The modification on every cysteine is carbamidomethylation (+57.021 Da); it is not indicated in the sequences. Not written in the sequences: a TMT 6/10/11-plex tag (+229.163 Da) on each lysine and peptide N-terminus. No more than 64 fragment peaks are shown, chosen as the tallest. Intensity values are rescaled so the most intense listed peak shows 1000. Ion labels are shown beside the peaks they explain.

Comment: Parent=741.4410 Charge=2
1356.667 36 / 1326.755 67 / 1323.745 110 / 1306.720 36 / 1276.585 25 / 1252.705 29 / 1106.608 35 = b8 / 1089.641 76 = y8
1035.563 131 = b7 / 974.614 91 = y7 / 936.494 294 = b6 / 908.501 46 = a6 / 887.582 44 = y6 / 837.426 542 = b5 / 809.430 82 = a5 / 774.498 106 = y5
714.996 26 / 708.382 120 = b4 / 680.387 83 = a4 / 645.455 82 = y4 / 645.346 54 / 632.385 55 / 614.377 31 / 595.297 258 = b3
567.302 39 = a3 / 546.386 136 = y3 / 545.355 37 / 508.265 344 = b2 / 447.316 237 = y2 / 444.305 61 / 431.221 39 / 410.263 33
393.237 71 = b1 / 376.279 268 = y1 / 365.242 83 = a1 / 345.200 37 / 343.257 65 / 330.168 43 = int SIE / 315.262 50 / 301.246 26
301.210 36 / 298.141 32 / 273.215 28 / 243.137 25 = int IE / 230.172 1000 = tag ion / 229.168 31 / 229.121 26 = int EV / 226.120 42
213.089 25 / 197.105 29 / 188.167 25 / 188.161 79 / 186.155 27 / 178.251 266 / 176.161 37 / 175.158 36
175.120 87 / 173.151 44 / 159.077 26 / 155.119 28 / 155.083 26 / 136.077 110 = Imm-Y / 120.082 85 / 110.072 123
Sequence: YDSIEVVAK 99%
Modifications: only the fixed ones
Theoretical neutral mass: 1480.8543 Da
Precursor error: +8.9 ppm
Explained intensity: 69%
Cleavages seen: 8 of 8
Protein's organism: Desulfitobacterium hafniense
Peptide ends: one end was not made by the enzyme
Residues the ladder does not order: none

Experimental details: The sample derives from Desulfitobacterium hafniense DCB-2. Sample details: strain: DCB-2; material: cells; extract: OFF-Gel peptide fraction; fraction: 01. Digestion protease: trypsin. Instrument used: Orbitrap Fusion Lumos. Fragmentation used: HCD.